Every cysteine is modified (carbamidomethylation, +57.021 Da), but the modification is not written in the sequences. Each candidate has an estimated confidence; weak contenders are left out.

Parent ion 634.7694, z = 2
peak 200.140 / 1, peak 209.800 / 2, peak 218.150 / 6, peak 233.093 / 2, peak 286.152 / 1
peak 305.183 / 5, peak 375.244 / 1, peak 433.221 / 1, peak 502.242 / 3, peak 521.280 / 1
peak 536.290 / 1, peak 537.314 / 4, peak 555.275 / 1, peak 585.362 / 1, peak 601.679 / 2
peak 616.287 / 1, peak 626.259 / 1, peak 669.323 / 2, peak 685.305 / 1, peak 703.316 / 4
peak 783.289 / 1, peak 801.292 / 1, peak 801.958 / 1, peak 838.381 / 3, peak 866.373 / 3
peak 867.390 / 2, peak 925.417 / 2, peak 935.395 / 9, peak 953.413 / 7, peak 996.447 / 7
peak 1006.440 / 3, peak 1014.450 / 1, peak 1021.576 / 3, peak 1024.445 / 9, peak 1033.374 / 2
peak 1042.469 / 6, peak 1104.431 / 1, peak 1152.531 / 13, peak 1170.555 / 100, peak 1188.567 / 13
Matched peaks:
mz,ion
200.140,y2-H2O
218.150,y2
286.152,b2
305.183,y3
433.221,b3
502.242,b4-H3PO4
555.275,y5
616.287,b6-H3PO4
626.259,parent-NH3^2+
669.323,y7
703.316,b7-H3PO4
783.289,b7-H2O
801.292,b7
866.373,b8-H3PO4
953.413,b9-H3PO4
1014.450,y10-H3PO4
1024.445,b10-H3PO4
1033.374,b9-H2O
1104.431,b10-H2O
Rank 1: REFS(+79.97)GGSYSAK (confidence 99%)
Mods: phosphorylation on S4
Elemental formula: C51H78N15O21P
Precursor error: +0.6 ppm
Backbone bonds with an ion: 7 of 10
Observed mass: 1267.524 Da
Stretches of unproven order: R1-E2, A10-K11

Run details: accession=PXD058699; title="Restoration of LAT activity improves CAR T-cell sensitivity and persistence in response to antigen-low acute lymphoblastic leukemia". Source species: Homo sapiens. Proteins were digested with trypsin. Acquisition instrument: Q Exactive HF-X. Where isotope peaks gave a fragment's charge, it was converted to its singly charged m/z.